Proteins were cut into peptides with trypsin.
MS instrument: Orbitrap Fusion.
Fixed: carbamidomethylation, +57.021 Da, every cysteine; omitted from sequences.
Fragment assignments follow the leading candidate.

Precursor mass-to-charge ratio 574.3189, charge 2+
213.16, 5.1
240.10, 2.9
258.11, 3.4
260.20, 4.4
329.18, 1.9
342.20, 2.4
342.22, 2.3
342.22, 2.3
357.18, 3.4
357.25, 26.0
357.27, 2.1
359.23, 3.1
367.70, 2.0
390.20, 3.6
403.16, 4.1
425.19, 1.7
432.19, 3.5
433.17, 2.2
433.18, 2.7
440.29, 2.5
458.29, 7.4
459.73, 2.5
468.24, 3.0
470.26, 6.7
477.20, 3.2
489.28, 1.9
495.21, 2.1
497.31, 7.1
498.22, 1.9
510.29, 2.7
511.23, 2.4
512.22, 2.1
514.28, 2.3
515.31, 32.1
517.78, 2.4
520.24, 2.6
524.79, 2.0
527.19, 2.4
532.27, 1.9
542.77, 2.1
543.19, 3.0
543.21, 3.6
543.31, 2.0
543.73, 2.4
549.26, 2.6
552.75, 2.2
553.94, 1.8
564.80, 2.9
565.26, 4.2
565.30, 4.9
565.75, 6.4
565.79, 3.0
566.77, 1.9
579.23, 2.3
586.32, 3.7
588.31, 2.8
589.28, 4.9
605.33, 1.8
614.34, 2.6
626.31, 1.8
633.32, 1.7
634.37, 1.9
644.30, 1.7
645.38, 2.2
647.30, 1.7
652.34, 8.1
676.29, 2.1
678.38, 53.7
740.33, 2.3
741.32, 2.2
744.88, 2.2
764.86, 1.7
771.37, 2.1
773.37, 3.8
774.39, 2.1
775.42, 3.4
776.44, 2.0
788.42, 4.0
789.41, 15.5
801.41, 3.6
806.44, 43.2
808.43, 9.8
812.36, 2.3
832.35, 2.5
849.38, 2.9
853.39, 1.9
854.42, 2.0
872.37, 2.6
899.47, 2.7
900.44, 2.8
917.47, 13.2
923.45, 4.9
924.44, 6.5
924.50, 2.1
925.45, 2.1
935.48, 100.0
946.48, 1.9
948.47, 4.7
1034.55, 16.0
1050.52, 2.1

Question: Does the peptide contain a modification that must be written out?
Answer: No.

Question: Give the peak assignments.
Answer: 935.48: y(8), 678.38: y(6), 806.44: y(7), 515.31: y(5), 357.25: y(3), 1034.55: y(9), 789.41: y(7)-17, 917.47: y(8)-18, 458.29: y(4), 497.31: y(5)-18, 470.26: b(4), 213.16: b(2), 260.20: y(2), 788.42: y(7)-18, 773.37: b(7)-18, 357.18: int(VEQ), 468.24: y(8)^2+, 520.24: int(VEQY), 440.29: y(4)-18, 459.73: y(8)-17^2+, 342.20: b(3), 517.78: y(9)^2+, 605.33: a(5), 633.32: b(5)

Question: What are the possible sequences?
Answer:
* LVEQYGTPLK (near certain)

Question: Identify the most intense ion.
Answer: m/z 935.48 = y(8); the last 8 residues (EQYGTPLK), charge 1+.

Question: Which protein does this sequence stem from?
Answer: Arginine decarboxylase (BWK62_10615, A0A246G978, Flavobacterium columnare), residues 37 to 46 (not unique: other genes encoding it, 4).

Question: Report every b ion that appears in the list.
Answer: b2, b3, b4 and b5.

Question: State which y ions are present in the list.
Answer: y2, y3, y4, y5, y6, y7, y8 and y9.